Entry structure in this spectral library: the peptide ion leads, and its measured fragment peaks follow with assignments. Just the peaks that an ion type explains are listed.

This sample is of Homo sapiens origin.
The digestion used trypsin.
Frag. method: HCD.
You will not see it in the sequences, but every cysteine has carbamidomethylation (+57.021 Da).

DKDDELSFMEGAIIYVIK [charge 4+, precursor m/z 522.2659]
102.055; I=12 [Imm-E]
104.053; I=26 [Imm-M]
120.081; I=100 [Imm-F]
129.102; I=26 [y1-H2O]
130.086; I=18 [y1-NH3]
136.076; I=31 [Imm-Y]
147.113; I=35 [y1]
173.129; I=4 [LS-CO internal]
187.071; I=4 [EG internal]
199.181; I=11 [II-CO internal]
201.124; I=5 [LS internal]
207.113; I=29 [SF-CO internal]
226.119; I=5 [b2-H2O]
227.176; I=6 [II internal]
231.062; I=4 [DD internal]
233.095; I=5 [ME-CO internal]
235.108; I=22 [SF internal]
235.144; I=14 [YV-CO internal]
242.150; I=5 [GAI internal]
244.129; I=5 [b2]
249.160; I=5 [IY-CO internal]
260.197; I=64 [y2]
261.091; I=15 [ME internal]
263.139; I=29 [YV internal]
277.155; I=14 [IY internal]
318.113; I=6 [MEG internal]
341.145; I=3 [b3-H2O]
359.156; I=6 [b3]
359.266; I=20 [y3]
360.104; I=4 [DDE internal]
376.224; I=16 [IYV internal]
390.240; I=4 [IIY internal]
456.176; I=4 [b4-H2O]
474.185; I=5 [b4]
585.215; I=6 [b5-H2O]
603.227; I=38 [b5]
635.412; I=46 [y5]
716.312; I=11 [b6]
748.499; I=15 [y6]
803.343; I=5 [b7]
876.557; I=19 [y8]
932.405; I=5 [b8-H2O]
950.414; I=6 [b8]
1005.600; I=15 [y9]
1081.463; I=3 [b9]
Reliability: very high